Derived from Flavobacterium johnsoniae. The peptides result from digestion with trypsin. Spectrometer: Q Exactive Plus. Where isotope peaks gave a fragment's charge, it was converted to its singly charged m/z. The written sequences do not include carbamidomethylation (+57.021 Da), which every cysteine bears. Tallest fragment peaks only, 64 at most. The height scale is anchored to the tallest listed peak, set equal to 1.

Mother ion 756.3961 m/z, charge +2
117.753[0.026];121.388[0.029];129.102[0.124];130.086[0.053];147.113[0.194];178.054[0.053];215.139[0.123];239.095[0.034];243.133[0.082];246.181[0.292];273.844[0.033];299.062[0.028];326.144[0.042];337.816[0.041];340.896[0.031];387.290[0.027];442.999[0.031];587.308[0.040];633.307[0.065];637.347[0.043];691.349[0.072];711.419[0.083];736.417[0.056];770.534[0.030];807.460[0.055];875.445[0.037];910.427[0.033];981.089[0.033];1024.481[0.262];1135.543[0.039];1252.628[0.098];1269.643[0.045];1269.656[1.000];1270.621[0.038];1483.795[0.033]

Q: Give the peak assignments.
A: y11 at 1269.66, y2 at 246.18, y1 at 147.11, y1-18 at 129.10, a2 at 215.14, y11-17 at 1252.63, b2 at 243.13, int. PNNHAV at 633.31, y6 at 736.42, y7 at 807.46, y1-17 at 130.09, int. PNN at 326.14

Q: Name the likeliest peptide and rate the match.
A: IEPNNHAVYLDVK 99%

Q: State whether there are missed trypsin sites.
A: Zero missed sites.

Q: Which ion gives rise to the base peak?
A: The ion observed at m/z 1269.656 is y11. It represents the last 11 residues (PNNHAVYLDVK), charge 1+.

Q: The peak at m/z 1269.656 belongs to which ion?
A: Identity of m/z 1269.656: y11 - the last 11 residues (PNNHAVYLDVK), charge 1+.